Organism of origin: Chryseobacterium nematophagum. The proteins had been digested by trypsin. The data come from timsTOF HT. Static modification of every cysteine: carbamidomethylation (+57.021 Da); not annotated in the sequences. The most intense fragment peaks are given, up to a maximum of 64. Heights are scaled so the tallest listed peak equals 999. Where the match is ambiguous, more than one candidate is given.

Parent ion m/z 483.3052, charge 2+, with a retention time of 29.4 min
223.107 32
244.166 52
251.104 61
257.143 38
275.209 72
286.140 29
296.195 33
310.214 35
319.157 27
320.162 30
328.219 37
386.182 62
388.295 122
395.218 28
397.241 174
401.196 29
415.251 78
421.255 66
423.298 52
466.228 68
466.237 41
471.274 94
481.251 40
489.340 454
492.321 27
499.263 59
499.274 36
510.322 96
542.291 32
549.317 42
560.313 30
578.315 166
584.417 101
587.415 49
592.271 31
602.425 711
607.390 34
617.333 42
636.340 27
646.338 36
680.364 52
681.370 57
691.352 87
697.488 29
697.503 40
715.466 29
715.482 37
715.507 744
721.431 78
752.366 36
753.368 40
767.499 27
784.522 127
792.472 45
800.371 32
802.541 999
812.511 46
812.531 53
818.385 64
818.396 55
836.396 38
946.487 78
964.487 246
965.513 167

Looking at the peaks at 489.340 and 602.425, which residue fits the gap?
Spacing 113.085 -> leucine or isoleucine (L/I), residue mass 113.084.

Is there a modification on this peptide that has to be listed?
No modification to report.

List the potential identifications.
YSILTIKK
Estimated confidence: very strong, 99%

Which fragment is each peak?
223.107 = a2; 251.104 = b2; 275.209 = y2; 388.295 = y3; 489.340 = y4; 560.313 = b5-H2O; 578.315 = b5; 584.417 = y5-H2O; 602.425 = y5; 697.503 = y6-H2O; 715.507 = y6; 784.522 = y7-H2O; 802.541 = y7

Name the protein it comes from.
Class I SAM-dependent methyltransferase (D1632_13120, A0A3M7L938), residues 211 to 218 (shared; other genes: 1).

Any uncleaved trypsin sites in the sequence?
1, namely after K7.